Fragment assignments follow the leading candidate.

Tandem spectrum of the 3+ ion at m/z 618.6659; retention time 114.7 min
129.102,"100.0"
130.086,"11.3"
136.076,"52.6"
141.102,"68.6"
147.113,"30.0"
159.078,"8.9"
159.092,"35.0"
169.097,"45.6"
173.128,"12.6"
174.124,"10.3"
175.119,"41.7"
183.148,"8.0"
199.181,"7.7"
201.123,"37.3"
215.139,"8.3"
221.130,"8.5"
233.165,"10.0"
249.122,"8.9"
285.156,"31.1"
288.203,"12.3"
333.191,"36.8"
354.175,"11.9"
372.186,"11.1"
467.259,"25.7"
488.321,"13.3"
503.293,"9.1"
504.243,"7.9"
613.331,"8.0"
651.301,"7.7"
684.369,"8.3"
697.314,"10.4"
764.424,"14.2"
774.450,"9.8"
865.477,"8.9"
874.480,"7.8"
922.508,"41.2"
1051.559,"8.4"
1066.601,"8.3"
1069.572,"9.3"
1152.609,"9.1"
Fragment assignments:
| m/z | ion |
|---|---|
| 175.119 | y1 +R |
| 288.203 | y2 +L |
| 488.321 | y4 +SI |
| 764.424 | y6 +FE |
| 865.477 | y7 +T |
| 922.508 | y8 +G |
| 1069.572 | y9 +F |
| 285.156 | b2 +[+57.0215]-VQ |
| 372.186 | b3 +S |
| 613.331 | b5 +LQ |
| 684.369 | b6 +A |
| 1051.559 | y9-18 |
| 1152.609 | y10-18 |
| 354.175 | b3-18 |
| 467.259 | b4-18 |
| 129.102 | a1 |
| 159.078 | int. GT |
| 173.128 | int. SL-28 |
| 201.123 | int. SL |
| 221.130 | int. TF-28 |
| 249.122 | int. TF |
Peptide matches:
  [+57.0215]-VQSLQATFGTFESILR: moderate, 70%
  something unlisted: very weak, 30%

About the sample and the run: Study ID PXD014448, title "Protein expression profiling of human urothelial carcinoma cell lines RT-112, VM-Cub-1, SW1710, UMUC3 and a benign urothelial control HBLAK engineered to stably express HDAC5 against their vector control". Sample origin: Homo sapiens. Recorded for this sample: strain: SW1710; material: cultured cells; genotype: HDAC5 overexpression (lentiviral); health: urothelial carcinoma; medium: DMEM GlutaMAX with 10% fetal calf serum. Proteolysis was carried out with trypsin. Recorded with HCD fragmentation (instrument: Q Exactive).